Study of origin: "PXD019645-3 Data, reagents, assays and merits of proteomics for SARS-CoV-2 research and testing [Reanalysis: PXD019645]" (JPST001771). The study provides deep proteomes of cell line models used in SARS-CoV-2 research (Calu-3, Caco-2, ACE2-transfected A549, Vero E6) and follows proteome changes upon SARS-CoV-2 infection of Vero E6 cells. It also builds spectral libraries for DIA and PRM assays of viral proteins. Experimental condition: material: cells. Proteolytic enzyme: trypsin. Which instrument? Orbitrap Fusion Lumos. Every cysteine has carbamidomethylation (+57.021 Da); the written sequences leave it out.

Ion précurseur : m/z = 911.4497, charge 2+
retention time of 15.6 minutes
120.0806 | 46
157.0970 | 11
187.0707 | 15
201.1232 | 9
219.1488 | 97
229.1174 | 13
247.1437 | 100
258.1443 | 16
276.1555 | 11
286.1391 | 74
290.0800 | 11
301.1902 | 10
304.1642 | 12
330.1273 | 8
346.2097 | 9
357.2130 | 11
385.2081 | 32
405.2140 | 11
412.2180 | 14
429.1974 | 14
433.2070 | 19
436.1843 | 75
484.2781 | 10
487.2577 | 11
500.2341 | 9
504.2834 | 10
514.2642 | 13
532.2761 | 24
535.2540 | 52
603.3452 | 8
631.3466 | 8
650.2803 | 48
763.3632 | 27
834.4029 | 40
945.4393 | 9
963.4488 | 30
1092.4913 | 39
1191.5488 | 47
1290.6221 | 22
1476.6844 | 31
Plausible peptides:
  VFVGEVVEEALDVCEK (firm, 99%)
Formula: C80H128N18O28S | Calculated monoisotopic mass: 1820.8866 Da | Backbone bonds with an ion: 12 of 15 | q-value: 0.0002
Annotated peaks: 276.1555 y2 +EK, 436.1843 y3 +C, 535.2540 y4 +V, 650.2803 y5 +D, 763.3632 y6 +L, 834.4029 y7 +A, 963.4488 y8 +E, 1092.4913 y9 +E, 1191.5488 y10 +V, 1290.6221 y11 +V, 1476.6844 y13 +GE, 247.1437 b2 +VF, 346.2097 b3 +V, 532.2761 b5 +GE, 631.3466 b6 +V, 258.1443 y2-H2O, 945.4393 y8-H2O, 514.2642 b5-H2O, 219.1488 a2, 504.2834 a5, 603.3452 a6, 157.0970 internal VG, 187.0707 internal GE, 201.1232 internal EV-CO, 229.1174 internal EV, 286.1391 internal VGE, 290.0800 internal CE, 304.1642 internal FVG, 330.1273 internal EEA, 385.2081 internal VGEV, 429.1974 internal VEEA, 433.2070 internal FVGE, 120.0806 Imm-F